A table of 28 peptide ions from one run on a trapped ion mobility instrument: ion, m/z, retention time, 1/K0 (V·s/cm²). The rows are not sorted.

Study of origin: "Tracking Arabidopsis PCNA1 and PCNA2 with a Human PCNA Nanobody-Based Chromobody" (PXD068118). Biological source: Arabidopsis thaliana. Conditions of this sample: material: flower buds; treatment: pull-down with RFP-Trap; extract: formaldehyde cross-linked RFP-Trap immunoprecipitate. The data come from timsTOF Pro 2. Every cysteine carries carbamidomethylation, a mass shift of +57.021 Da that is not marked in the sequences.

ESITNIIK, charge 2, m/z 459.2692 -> 1/K0 0.812, RT 37.0 min
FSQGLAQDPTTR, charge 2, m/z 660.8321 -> 1/K0 0.951, RT 18.7 min
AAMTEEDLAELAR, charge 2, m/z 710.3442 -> 1/K0 0.978, RT 46.1 min
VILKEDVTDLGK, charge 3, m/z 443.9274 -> 1/K0 0.794, RT 33.1 min
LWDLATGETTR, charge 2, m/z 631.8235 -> 1/K0 0.938, RT 42.8 min
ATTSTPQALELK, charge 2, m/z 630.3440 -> 1/K0 0.911, RT 28.5 min
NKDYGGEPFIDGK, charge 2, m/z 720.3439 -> 1/K0 0.980, RT 23.6 min
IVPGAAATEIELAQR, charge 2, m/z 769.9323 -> 1/K0 1.032, RT 44.9 min
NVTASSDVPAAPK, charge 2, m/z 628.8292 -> 1/K0 0.920, RT 17.0 min
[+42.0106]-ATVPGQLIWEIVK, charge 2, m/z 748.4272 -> 1/K0 1.063, RT 80.4 min
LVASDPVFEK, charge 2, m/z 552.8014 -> 1/K0 0.859, RT 31.9 min
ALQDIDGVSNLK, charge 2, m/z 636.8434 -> 1/K0 0.948, RT 35.6 min
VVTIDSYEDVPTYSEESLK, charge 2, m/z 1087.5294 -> 1/K0 1.206, RT 51.4 min
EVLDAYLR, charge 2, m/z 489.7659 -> 1/K0 0.857, RT 39.6 min
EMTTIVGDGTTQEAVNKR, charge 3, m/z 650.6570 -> 1/K0 0.905, RT 24.1 min
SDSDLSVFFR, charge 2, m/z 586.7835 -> 1/K0 0.889, RT 59.6 min
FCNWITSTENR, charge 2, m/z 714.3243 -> 1/K0 0.995, RT 39.3 min
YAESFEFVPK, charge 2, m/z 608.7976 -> 1/K0 0.907, RT 46.5 min
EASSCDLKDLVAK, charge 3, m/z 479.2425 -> 1/K0 0.804, RT 28.7 min
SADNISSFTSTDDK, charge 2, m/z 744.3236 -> 1/K0 0.990, RT 23.9 min
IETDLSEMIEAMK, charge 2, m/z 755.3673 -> 1/K0 1.016, RT 69.5 min
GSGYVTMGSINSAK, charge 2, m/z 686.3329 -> 1/K0 0.976, RT 26.5 min
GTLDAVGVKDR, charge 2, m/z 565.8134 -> 1/K0 0.921, RT 17.6 min
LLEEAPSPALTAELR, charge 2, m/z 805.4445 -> 1/K0 1.056, RT 54.1 min
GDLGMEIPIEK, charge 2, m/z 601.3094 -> 1/K0 0.914, RT 49.5 min
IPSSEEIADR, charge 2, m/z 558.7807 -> 1/K0 0.869, RT 17.4 min
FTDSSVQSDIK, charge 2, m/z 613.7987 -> 1/K0 0.930, RT 19.7 min
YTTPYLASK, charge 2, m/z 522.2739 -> 1/K0 0.830, RT 23.6 min